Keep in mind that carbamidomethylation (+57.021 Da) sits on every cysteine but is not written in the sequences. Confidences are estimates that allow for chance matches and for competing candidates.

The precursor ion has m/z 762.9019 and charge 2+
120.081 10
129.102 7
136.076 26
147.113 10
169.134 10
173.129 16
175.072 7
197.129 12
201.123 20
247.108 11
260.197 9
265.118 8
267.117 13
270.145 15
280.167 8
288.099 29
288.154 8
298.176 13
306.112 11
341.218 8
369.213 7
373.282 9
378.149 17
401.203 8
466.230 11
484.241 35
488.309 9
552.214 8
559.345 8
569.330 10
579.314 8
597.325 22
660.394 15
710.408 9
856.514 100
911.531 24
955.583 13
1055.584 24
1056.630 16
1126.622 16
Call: SSMYTVPVTADLLK
Posterior probability: 99%
Chemical formula: C68H113N15O22S
Matched intensity: 72%
Neutral mass: 1523.789 Da
Fragment assignments:
* 129.102 = y1-H2O
* 136.076 = imm. Y
* 147.113 = y1
* 169.134 = int(VP-CO)
* 173.129 = int(TV-CO)
* 175.072 = b2
* 197.129 = int(VP)
* 201.123 = int(TV)
* 247.108 = int(YT-H2O)
* 260.197 = y2
* 265.118 = int(YT)
* 280.167 = int(TVP-H2O)
* 288.099 = b3-H2O
* 298.176 = int(TVP)
* 306.112 = b3
* 369.213 = int(PVTA)
* 373.282 = y3
* 401.203 = int(TADL)
* 484.241 = int(PVTAD)
* 488.309 = y4
* 552.214 = b5-H2O
* 559.345 = y5
* 597.325 = int(PVTADL)
* 660.394 = y6
* 856.514 = y8
* 955.583 = y9
* 1056.630 = y10

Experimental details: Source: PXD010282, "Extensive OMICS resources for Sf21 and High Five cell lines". Species in the dataset: Spodoptera frugiperda and Trichoplusia ni. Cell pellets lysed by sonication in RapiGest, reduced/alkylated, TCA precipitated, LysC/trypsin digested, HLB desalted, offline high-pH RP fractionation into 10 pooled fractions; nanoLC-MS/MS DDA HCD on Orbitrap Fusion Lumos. Sample conditions: strain: Sf21; material: cells; extract: tryptic peptides, high pH reversed-phase prefractionated; method: MaxQuant Andromeda peak list, HCD FTMS. Digestion enzyme: trypsin. Fragments with a clear isotope pattern were recalculated as singly charged ions.